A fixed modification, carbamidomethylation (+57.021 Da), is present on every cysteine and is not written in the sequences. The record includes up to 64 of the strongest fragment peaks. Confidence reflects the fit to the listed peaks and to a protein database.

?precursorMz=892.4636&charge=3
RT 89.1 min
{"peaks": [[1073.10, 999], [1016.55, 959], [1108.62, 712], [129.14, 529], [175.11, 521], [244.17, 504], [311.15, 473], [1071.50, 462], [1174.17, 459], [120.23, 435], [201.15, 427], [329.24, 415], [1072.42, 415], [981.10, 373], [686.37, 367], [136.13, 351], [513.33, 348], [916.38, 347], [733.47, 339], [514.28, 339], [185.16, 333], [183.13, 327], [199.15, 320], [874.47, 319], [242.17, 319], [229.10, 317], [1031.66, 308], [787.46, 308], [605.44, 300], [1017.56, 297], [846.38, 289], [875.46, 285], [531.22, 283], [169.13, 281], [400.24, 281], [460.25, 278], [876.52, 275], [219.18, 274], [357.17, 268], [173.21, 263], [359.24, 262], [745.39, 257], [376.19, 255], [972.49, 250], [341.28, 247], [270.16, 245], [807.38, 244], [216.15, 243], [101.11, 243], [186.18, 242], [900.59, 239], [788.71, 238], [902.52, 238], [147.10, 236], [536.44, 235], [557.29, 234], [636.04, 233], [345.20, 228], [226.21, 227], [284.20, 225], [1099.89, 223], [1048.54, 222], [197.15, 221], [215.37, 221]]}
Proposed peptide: LSQMAIAELREETGDNALQFIAVR
Chance of being right: 0.99
Mods: none; Bond coverage: 15 of 23; Observed mass: 2674.369 Da; Stretches of unproven order: L1-S2, L9-R10, T13-D15, N16-A17, F20-I21, A22-V23
Fragment annotation: 120.23 = immonium F, 173.21 = a2 or y3++, 175.11 = y1, 183.13 = b2-H2O, 201.15 = b2, 311.15 = b3-H2O, 329.24 = b3, 345.20 = y3, 460.25 = b4, 531.22 = b5, 557.29 = b10++, 605.44 = y5, 686.37 = b12++, 733.47 = y6, 846.38 = y7, 900.59 = y8-NH3, 916.38 = y16++, 981.10 = y17++, 1016.55 = y18++, 1031.66 = y9, 1073.10 = y19++, 1108.62 = y20++, 1174.17 = y21++

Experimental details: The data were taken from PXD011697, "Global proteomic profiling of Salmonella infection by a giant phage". The sample was obtained from Salmonella phage SPN3US. The sample: material: cells; medium: M9CA medium with glucose. Digestion protease: trypsin. Which instrument? Orbitrap Fusion Lumos. Expect fragment mass errors of up to 0.5 m/z.